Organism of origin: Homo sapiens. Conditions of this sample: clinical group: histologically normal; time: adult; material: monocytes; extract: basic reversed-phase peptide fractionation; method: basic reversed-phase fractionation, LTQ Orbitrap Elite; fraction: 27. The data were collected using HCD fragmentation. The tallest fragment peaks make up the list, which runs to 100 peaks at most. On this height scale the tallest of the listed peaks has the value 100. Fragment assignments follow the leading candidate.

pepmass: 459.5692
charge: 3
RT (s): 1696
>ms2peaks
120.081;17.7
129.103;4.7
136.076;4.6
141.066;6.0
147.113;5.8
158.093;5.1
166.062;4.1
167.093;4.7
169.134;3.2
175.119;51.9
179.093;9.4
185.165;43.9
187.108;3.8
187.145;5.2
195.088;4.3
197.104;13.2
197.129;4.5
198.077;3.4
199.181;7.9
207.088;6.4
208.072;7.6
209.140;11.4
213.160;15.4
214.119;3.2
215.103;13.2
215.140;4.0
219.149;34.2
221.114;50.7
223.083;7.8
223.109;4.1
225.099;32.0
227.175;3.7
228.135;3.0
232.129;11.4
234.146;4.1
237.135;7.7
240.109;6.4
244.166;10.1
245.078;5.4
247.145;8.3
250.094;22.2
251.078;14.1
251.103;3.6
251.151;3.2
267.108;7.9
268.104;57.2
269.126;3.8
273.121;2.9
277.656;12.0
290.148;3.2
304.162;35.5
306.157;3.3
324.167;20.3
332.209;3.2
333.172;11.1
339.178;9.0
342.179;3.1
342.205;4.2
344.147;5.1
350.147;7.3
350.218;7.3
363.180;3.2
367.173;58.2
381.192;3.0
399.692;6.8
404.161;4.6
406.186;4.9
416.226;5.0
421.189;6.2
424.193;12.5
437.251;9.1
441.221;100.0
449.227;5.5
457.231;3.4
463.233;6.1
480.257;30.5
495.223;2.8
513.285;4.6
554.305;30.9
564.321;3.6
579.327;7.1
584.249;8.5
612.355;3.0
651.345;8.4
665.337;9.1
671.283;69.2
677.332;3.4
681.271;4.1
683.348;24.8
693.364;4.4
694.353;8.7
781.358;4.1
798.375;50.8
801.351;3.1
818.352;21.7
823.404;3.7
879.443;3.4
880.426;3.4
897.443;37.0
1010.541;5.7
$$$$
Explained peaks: {"y1 +R": 175.12, "y2 +E": 304.16, "y3 +H": 441.22, "y3++": 221.11, "y4 +I": 554.31, "y4++": 277.66, "y5 +E": 683.35, "y5++": 342.18, "y6 +D": 798.38, "y6++": 399.69, "y7 +V": 897.44, "y7++": 449.23, "y10+++ +HVI": 416.23, "b2 +(+43.01)-SH": 268.10, "b3 +V": 367.17, "b4 +I": 480.26, "b5 +V": 579.33, "b6 +D": 694.35, "y1-NH3": 158.09, "y3-NH3": 424.19, "y5-H2O": 665.34, "y5-H2O++": 333.17, "b2-H2O": 250.09, "a2": 240.11, "a3": 339.18, "VI-CO internal": 185.17, "VD-CO internal": 187.11, "HV-CO internal": 209.14, "VI internal": 213.16, "VD internal": 215.10, "HV internal": 237.14, "DE internal": 245.08, "IH internal": 251.15, "HE internal": 267.11, "VDE internal": 344.15, "HVI internal": 350.22, "IVDE internal": 457.23, "DEIH internal": 495.22}
Peptide candidates:
1) (+43.01)-SHVIVDEIHER | 99%
Mods: carbamylation on the N-terminus | Precursor error: +1.0 ppm | Organism: Homo sapiens | Measured neutral mass: 1375.686 Da